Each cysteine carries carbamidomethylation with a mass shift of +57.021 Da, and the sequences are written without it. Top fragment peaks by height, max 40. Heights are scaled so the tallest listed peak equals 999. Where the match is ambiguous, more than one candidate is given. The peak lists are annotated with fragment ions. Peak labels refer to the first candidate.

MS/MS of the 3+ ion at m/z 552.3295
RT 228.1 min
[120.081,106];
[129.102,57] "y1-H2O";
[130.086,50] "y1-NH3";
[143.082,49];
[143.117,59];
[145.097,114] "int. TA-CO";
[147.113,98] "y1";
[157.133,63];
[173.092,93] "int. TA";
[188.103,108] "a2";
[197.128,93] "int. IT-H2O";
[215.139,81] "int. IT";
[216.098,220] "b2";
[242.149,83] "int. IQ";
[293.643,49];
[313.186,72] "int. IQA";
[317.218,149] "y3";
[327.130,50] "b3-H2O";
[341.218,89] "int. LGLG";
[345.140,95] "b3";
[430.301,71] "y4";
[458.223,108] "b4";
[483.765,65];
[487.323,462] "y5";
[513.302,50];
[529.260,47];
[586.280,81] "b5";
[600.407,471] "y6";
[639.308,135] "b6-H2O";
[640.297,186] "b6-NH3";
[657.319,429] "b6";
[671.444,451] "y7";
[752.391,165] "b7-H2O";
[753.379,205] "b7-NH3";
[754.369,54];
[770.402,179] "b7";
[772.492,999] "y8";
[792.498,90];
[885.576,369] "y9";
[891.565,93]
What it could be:
1. NTEIQALITALGLGIK (prob. 0.99)
PTMs: none
Error: +0.1 ppm
Bonds covered: 13 of 15
Neutral mass: 1653.967 Da
Order taken from the database: N1-T2, G14-I15

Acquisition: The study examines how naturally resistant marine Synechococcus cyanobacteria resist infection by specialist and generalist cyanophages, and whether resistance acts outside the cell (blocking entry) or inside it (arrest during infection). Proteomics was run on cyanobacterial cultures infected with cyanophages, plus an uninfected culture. Cleavage enzyme: trypsin. Run on Q Exactive, fragmented with HCD.